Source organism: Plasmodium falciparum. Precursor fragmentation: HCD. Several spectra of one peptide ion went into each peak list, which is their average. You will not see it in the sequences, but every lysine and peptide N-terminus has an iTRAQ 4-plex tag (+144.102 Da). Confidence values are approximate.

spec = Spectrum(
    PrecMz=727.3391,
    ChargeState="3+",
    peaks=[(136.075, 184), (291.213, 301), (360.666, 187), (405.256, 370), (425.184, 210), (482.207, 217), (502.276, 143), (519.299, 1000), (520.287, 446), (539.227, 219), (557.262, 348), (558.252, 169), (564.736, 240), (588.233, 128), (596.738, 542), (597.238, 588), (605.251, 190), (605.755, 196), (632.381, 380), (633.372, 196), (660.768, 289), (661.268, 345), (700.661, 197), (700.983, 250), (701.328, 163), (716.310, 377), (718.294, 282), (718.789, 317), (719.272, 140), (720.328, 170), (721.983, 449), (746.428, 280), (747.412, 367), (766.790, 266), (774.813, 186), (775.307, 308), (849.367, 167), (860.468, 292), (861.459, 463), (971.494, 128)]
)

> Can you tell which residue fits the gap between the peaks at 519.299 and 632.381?
Difference 113.082, in line with leucine or isoleucine (L/I) (residue mass 113.084).

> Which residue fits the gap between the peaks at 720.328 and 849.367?
The difference is 129.039, which corresponds to glutamate (E), residue mass 129.043.

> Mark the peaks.
291.21: y(1), 405.26: y(2), 519.30: y(3), 632.38: y(4), 746.43: y(5), 860.47: y(6), 557.26: b(3), 720.33: b(4), 360.67: b(4)^2, 849.37: b(5), 425.18: b(5)^2, 482.21: b(6)^2, 539.23: b(7)^2, 596.74: b(8)^2, 660.77: b(9)^2, 774.81: b(11)^2, 502.28: y(3)-NH3, 971.49: y(7)-NH3, 588.23: b(8)-NH3^2, 136.08: imm(Y), 597.24: b(8)^2 M+1, 661.27: b(9)^2 M+1, 775.31: b(11)^2 M+1

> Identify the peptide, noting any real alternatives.
M[Oxidation]QHYENNDQNNINNK
Confidence in the match: firm

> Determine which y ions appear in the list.
y1, y2, y3, y4, y5 and y6.

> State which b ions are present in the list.
b3, b4, b5, b6, b7, b8, b9 and b11.

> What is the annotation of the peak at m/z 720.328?
m/z 720.328 is identified as b(4), representing the first 4 residues (MQHY), charge 1+.